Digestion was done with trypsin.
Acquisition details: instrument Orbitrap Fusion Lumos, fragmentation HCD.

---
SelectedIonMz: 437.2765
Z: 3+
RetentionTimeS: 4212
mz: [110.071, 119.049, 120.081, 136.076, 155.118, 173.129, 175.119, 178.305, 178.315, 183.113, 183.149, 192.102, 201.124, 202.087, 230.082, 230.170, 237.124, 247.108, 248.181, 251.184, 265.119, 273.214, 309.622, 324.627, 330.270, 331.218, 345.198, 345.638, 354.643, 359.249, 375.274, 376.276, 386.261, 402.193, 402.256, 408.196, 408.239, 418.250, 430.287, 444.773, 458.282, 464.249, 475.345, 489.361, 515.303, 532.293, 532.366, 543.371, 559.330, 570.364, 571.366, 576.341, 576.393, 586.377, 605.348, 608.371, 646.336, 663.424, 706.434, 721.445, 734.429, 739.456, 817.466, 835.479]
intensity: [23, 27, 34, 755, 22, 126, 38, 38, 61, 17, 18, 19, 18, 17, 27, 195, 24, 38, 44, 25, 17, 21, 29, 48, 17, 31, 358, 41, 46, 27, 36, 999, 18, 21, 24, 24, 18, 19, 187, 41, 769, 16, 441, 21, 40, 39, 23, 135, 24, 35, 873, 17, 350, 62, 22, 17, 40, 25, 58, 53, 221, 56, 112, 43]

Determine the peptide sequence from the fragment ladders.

Precursor neutral mass is 1308.808 Da (m/z 437.2765, charge state 3+).

The y series goes from the C-terminus, and its starting value is water plus a proton (19.018):
y1 376.276: +357.258 = K(+229.16)
y2 475.345: +99.069 = V
y3 576.393: +101.048 = T
y4 739.456: +163.063 = Y
From: last y ion; to: whole peptide (MH+); difference: 570.36 = a gap, not read here

b ions read from the N-terminal end; the starting point is a proton (1.007):
b1 345.198: +344.191 = D with the terminal +229.16
b2 458.282: +113.084 = L/I
b3 571.366: +113.084 = L/I
b4 734.429: +163.063 = Y
b5 835.479: +101.050 = T
From the final b ion to the whole peptide (MH+ minus water): 456.33 = a gap (could be K(+229.16) + V, in either order)

It matches (+229.16)-DLLYTVK(+229.16), which is 1308.806 Da by calculation. The mass differences alone cannot distinguish L from I.

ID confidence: secure, 99%
Identified fragments: y1 +K(+229.16) = 376.28, y2 +V = 475.35, y3 +T = 576.39, y4 +Y = 739.46, b1 +(+229.16)-D = 345.20, b2 +L = 458.28, b3 +L = 571.37, b4 +Y = 734.43, b5 +T = 835.48, y1-NH3 = 359.25, y4-H2O = 721.45, b5-H2O = 817.47, a2 = 430.29, a3 = 543.37, a4 = 706.43, internal TV-CO = 173.13, internal TV-H2O = 183.11, internal TV = 201.12, internal YT-CO = 237.12, internal YT-H2O = 247.11, internal YT = 265.12, immonium Y = 136.08, whole tag = 230.17